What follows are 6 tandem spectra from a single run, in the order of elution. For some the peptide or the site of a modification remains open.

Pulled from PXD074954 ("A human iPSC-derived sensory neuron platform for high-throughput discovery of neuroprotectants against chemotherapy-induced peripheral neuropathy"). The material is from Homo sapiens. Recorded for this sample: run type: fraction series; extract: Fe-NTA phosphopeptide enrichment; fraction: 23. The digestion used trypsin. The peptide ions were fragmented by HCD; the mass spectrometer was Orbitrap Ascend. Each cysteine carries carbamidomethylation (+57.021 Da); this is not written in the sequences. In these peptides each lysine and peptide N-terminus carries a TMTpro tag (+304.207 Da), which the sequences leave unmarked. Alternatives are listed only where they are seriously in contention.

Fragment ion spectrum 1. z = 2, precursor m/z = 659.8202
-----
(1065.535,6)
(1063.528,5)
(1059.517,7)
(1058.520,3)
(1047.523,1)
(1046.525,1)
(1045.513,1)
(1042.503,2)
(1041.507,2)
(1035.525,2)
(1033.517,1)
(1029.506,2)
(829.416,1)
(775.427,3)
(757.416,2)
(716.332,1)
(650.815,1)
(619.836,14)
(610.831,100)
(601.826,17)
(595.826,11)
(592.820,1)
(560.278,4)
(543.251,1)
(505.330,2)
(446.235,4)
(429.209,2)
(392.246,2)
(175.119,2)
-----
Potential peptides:
#1 SLS(ph)SNPSSR	0.55
#2 SLSS(ph)NPSSR	0.45
Interpreted peaks (top candidate):
- y1, 175.12
- y4, 446.24
- y5, 560.28
- b1, 392.25
- b2, 505.33
- y4-NH3, 429.21
- y5-NH3, 543.25
- y7-H3PO4, 716.33
- y8-H3PO4, 829.42
- b5-H3PO4, 775.43
- parent-H3PO4^2, 610.83
- parent-H2O^2, 650.82

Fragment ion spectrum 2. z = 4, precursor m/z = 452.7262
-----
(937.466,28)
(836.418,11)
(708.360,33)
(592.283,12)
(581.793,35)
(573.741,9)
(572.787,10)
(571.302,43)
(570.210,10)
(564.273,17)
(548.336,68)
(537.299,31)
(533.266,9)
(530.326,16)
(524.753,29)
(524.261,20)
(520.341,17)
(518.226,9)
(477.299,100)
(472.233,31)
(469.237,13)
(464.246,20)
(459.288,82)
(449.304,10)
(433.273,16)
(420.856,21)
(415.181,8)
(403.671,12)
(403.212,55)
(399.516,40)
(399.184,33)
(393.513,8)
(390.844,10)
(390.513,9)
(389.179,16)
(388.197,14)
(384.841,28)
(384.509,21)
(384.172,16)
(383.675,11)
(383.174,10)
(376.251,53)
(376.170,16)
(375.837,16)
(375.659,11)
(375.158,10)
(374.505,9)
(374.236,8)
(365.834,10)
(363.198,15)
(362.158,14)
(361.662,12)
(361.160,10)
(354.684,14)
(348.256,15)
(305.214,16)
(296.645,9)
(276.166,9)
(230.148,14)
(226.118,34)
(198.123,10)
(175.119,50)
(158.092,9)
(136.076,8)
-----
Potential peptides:
#1 ATAPQTQHVS(ph)PMR	0.99
Interpreted peaks:
- y1, 175.12
- y3, 403.21
- y4, 570.21
- y6^2, 403.67
- y8^2, 518.23
- y10^3, 420.86
- b1, 376.25
- b2, 477.30
- b3, 548.34
- y1-NH3, 158.09
- y4-H3PO4, 472.23
- y5-H3PO4, 571.30
- y6-H3PO4, 708.36
- y6-H3PO4^2, 354.68
- y7-H3PO4, 836.42
- y8-H3PO4, 937.47
- y8-H3PO4^2, 469.24
- y9-H3PO4^2, 533.27
- y9-NH3^2, 573.74
- y10-H3PO4^2, 581.79
- b2-H2O, 459.29
- b3-H2O, 530.33
- a1, 348.26
- a2, 449.30
- a3, 520.34
- PQ-CO internal, 198.12
- PQ internal, 226.12
- PQTQH internal, 592.28
- whole tag, 305.21

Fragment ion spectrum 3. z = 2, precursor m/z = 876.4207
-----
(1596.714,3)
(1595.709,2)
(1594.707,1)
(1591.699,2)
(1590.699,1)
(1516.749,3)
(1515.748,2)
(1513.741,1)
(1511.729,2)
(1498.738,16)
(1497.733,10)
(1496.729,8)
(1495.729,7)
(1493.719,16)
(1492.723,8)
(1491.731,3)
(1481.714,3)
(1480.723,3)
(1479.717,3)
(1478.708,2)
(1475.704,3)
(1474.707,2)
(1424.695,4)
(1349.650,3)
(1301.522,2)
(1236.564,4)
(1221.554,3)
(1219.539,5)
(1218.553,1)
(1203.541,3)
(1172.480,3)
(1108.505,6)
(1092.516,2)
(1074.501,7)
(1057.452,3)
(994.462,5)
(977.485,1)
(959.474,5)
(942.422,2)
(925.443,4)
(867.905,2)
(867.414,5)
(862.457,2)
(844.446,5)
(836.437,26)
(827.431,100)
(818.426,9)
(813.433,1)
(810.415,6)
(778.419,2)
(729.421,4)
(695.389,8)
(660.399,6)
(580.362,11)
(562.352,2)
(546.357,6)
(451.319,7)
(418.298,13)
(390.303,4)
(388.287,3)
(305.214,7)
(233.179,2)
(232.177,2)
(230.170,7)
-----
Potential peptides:
#1 LQNS(ph)DDDEK	0.99
Interpreted peaks:
- y1, 451.32
- y2, 580.36
- y3, 695.39
- y4, 810.42
- y5, 925.44
- b1, 418.30
- b2, 546.36
- b3, 660.40
- b5, 942.42
- b6, 1057.45
- b7, 1172.48
- b8, 1301.52
- y2-H2O, 562.35
- y6-H3PO4, 994.46
- y7-H3PO4, 1108.51
- y8-H3PO4, 1236.56
- b4-H3PO4, 729.42
- b5-H3PO4, 844.45
- b6-H3PO4, 959.47
- b7-H3PO4, 1074.50
- b8-H3PO4, 1203.54
- a1, 390.30
- parent-H3PO4^2, 827.43
- parent-H2O^2, 867.41
- parent-NH3^2, 867.91
- whole tag, 305.21

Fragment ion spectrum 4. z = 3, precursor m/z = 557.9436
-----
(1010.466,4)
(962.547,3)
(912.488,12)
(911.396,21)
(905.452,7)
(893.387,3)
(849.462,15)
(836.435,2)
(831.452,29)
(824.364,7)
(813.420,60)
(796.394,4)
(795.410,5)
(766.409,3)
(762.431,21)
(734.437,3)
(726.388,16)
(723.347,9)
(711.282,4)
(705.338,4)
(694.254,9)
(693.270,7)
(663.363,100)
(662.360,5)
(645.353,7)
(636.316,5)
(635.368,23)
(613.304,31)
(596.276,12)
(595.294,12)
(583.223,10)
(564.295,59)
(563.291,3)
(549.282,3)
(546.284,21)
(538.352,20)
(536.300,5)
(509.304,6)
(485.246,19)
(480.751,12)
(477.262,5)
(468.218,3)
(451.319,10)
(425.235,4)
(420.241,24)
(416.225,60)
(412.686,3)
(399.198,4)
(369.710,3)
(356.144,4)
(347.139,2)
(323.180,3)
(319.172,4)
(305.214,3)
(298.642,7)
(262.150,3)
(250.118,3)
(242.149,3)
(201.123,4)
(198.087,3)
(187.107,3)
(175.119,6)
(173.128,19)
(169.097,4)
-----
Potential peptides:
#1 DESSLS(ph)MSK	0.90
Interpreted peaks:
- y1, 451.32
- y2, 538.35
- b1, 420.24
- b2, 549.28
- b3, 636.32
- b4, 723.35
- b5, 836.44
- y4-H3PO4^2, 369.71
- b4-H2O, 705.34
- b6-H3PO4, 905.45
- whole tag, 305.21

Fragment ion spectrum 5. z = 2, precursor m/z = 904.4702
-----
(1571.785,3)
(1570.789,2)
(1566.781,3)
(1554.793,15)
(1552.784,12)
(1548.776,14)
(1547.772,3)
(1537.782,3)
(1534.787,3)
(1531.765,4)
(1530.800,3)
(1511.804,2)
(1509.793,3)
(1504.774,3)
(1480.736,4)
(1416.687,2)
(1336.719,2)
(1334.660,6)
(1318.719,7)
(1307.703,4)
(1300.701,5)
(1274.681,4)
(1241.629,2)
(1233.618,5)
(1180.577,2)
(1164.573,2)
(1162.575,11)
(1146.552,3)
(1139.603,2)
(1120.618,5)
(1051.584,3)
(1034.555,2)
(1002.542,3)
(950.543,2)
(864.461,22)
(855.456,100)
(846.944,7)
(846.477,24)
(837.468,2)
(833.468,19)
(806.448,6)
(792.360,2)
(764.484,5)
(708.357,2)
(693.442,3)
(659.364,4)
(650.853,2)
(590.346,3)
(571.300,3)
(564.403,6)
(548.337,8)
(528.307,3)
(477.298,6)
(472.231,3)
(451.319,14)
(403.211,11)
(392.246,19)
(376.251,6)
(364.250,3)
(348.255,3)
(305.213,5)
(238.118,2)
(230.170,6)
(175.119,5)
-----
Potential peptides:
#1 SPTS(ph)TGEAELK	0.95
Interpreted peaks:
- y1, 451.32
- y2, 564.40
- y3, 693.44
- y4, 764.48
- y6, 950.54
- y7, 1051.58
- y10, 1416.69
- b1, 392.25
- b3, 590.35
- y7-NH3, 1034.56
- y8-H3PO4, 1120.62
- y10-H3PO4, 1318.72
- b4-H3PO4, 659.36
- b9-H3PO4, 1146.55
- a1, 364.25
- whole tag, 305.21

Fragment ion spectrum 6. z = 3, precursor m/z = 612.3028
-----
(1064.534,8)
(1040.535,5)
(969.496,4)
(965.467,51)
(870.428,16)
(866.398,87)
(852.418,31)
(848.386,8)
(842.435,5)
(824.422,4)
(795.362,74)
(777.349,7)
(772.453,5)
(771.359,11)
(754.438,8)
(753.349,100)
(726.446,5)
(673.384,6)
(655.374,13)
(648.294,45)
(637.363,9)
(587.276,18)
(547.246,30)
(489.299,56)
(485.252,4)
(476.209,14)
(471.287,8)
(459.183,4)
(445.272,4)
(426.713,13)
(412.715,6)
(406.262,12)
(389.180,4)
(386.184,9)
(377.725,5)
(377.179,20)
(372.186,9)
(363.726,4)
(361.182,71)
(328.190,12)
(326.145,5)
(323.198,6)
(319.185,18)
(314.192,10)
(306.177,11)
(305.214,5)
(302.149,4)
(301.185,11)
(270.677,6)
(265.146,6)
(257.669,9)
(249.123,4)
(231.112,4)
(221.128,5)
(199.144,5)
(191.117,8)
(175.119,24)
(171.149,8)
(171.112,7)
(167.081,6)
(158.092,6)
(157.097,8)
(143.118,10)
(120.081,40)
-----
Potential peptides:
#1 TT(ph)PSVVAFTADGER	0.99
Interpreted peaks:
- y1, 175.12
- y3, 361.18
- y4, 476.21
- y5, 547.25
- y6, 648.29
- y7, 795.36
- y8, 866.40
- y9, 965.47
- y10, 1064.53
- b1, 406.26
- b2, 587.28
- b4, 771.36
- b5, 870.43
- b6, 969.50
- b7, 1040.54
- y1-NH3, 158.09
- y4-NH3, 459.18
- y7-H2O, 777.35
- y7-H2O^2, 389.18
- y8-H2O, 848.39
- b2-H3PO4, 489.30
- b4-H3PO4, 673.38
- b4-H2O, 753.35
- b5-H3PO4, 772.45
- b5-H2O, 852.42
- a5, 842.44
- VA-CO internal, 143.12
- VA internal, 171.11
- VV-CO internal, 171.15
- VV internal, 199.14
- FT-CO internal, 221.13
- FT-H2O internal, 231.11
- FT internal, 249.12
- imm(F), 120.08
- whole tag, 305.21